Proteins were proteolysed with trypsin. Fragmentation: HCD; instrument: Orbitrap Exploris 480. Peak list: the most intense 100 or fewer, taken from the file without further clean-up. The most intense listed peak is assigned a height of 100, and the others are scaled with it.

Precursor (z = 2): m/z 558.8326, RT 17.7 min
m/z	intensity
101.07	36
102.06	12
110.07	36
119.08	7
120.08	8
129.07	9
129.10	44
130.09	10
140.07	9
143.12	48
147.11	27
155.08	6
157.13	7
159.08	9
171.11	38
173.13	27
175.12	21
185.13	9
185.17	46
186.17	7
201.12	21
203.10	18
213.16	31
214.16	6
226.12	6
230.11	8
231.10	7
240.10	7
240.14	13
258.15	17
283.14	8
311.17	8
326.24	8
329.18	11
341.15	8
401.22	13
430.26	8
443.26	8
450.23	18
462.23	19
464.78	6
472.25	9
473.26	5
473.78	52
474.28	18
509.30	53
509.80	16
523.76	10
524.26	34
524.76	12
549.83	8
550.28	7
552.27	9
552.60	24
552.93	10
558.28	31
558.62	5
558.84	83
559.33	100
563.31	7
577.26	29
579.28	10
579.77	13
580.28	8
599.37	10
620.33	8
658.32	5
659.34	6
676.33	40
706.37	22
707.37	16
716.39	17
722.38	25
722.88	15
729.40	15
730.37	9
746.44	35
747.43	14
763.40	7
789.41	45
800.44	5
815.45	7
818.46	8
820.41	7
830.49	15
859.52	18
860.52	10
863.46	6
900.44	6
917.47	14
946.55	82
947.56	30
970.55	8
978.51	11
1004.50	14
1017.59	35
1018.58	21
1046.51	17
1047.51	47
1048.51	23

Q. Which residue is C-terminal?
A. Residue: lysine (K).

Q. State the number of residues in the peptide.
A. Residue count: 10.

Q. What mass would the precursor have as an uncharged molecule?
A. With 1.00728 as the proton mass, (m/z − 1.00728) × 2 = 1115.651 Da.

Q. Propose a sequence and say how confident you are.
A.
1. VASLFRPQAK | firm

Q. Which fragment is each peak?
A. y1+ at 147.11 | y4+ at 443.26 | y5+ at 599.37 | y6+ at 746.44 | y7+ at 859.52 | y7++ at 430.26 | y8+ at 946.55 | y8++ at 473.78 | y9+ at 1017.59 | y9++ at 509.30 | b2+ at 171.11 | b3+ at 258.15 | b9+ at 970.55 | y1-H2O+ at 129.10 | y1-NH3+ at 130.09 | y2-NH3+ at 201.12 | y3-NH3+ at 329.18 | y6-NH3+ at 729.40 | y8-H2O++ at 464.78 | b3-H2O+ at 240.14 | a2+ at 143.12 | parent-H2O++ at 549.83 | imm Q at 101.07 | imm F at 120.08 | y8++ M+1 at 474.28 | y9++ M+1 at 509.80 | y7+ M+1 at 860.52 | y8+ M+1 at 947.56
Further peaks fit a co-eluting peptide: LVLATQPENPHAPER/3 at m/z 557.97, with y1+ at 175.12 | b2+ at 213.16 | b3+ at 326.24 | y3+ at 401.22 | y4+ at 472.25 | y7+ at 820.41 | y9+ at 1046.51